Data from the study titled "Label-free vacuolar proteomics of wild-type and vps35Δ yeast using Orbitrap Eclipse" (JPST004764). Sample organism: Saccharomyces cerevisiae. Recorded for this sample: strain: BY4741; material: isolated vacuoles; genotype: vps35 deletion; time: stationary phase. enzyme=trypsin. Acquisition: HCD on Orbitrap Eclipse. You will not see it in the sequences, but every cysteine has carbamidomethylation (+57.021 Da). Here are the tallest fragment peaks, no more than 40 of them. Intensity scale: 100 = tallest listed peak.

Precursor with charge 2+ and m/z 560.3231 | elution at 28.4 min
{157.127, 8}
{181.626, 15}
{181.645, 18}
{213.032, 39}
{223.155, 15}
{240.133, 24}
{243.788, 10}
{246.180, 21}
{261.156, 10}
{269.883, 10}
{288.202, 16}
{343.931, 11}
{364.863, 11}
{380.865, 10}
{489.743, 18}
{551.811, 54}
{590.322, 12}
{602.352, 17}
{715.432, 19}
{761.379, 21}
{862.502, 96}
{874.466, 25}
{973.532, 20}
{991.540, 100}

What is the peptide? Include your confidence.
KEFLNELVK
Reliability: very strong

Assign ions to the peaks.
246.180 y2 | 602.352 y5 | 715.432 y6 | 862.502 y7 | 991.540 y8 | 761.379 b6 | 874.466 b7 | 973.532 b8 | 240.133 b2-H2O | 551.811 prec-NH3 2+

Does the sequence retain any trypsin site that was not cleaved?
The chain stayed uncut after K1, which makes 1.

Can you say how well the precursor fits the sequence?
Calculated m/z 560.3241 implies an error of -1.7 ppm.